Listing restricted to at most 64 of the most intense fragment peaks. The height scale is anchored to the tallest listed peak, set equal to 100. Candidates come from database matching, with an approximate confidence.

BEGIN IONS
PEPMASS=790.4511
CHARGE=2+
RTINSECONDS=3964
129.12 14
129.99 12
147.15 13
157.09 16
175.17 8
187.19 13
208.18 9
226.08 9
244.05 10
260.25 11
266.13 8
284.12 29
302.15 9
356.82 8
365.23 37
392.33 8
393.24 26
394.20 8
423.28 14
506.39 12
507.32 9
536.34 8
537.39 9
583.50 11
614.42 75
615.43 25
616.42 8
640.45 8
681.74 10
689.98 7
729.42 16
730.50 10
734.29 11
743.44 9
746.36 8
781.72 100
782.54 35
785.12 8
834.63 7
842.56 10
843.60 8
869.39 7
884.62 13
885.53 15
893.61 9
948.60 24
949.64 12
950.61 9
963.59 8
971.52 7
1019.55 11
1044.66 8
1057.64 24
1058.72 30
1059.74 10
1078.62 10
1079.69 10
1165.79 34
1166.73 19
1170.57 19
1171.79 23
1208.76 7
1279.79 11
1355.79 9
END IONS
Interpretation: LSTISDADKIIYLK 0.99
Modified residues: none
Chemical formula: C72H122N16O23
Calculated monoisotopic mass: 1578.8869 Da
Error: +0.5 ppm
Bonds covered: 9 of 13
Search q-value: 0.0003
Protein match: ABC transporter ATM1 (TGME49_269000, S8EXU2)
Observed mass: 1578.888 Da
Matched peaks: y1-H2O 129.12 | y1 147.15 | y2 260.25 | b3-H2O 284.12 | b3 302.15 | y3 423.28 | y4 536.34 | y10++ 583.50 | y13++ 734.29 | prec-H2O++ 781.72 | y8 963.59 | b10 1044.66 | y9 1078.62 | y10 1165.79 | y10 M+1 1166.73

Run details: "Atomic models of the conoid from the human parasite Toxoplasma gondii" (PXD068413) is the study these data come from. Source organism: Toxoplasma gondii. Proteins were subjected to digestion with trypsin. Measured on Orbitrap Eclipse. Fragment masses are of low resolution, good to about 0.5 m/z.